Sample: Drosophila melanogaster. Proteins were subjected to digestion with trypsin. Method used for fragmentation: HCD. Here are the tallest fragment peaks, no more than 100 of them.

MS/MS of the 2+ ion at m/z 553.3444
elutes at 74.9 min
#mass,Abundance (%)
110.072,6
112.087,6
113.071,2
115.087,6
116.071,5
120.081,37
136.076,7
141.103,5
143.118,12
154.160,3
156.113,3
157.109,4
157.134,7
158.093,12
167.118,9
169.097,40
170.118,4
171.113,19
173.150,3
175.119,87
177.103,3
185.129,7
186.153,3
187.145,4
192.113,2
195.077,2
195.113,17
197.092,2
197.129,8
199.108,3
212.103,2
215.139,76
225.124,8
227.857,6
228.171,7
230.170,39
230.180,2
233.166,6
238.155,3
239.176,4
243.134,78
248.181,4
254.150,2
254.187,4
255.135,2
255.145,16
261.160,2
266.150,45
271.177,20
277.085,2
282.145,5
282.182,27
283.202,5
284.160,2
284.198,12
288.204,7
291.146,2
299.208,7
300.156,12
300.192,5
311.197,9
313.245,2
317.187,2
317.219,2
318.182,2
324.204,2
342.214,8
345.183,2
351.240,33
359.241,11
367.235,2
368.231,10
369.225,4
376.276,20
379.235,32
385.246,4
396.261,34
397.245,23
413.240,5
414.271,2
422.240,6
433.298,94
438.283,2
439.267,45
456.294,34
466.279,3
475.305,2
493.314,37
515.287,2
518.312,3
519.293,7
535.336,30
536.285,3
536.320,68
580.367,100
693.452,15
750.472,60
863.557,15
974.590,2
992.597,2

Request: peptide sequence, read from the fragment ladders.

For precursor m/z 553.3444 and charge 2+: neutral mass 1104.674 Da.

y-ion ladder, read starting at the C-terminus, from H2O plus a proton (19.018):
y1 376.276: +357.258 = K(+229.16)
y2 433.298: +57.022 = G
y3 580.367: +147.069 = F
y4 693.452: +113.085 = L/I
y5 750.472: +57.020 = G
y6 863.557: +113.085 = L/I
y7 992.597: +129.040 = E
Intact peptide (MH+) less the final y ion: 113.08 = L/I

b ladder, read from the N-terminal end, beginning with a proton (1.007):
b2 243.134: +242.127 = tentatively E + L/I, order unknown
b4 413.240: +170.106 = tentatively A + V, or G + L/I, order unknown

Answer: the peptide is IEIGLFGK[TMT6plex], with calculated mass 1104.675 Da. Telling L from I takes more than these masses.

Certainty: almost certain
Ion assignments:
376.276 → y1
433.298 → y2
580.367 → y3
693.452 → y4
750.472 → y5
863.557 → y6
992.597 → y7
243.134 → b2
413.240 → b4
974.590 → y7-H2O
225.124 → b2-H2O
215.139 → a2
385.246 → a4
282.145 → internal-EIG-H2O
284.198 → internal-IGL
300.156 → internal-EIG
318.182 → internal-GLF
120.081 → imm(F)
230.170 → tag ion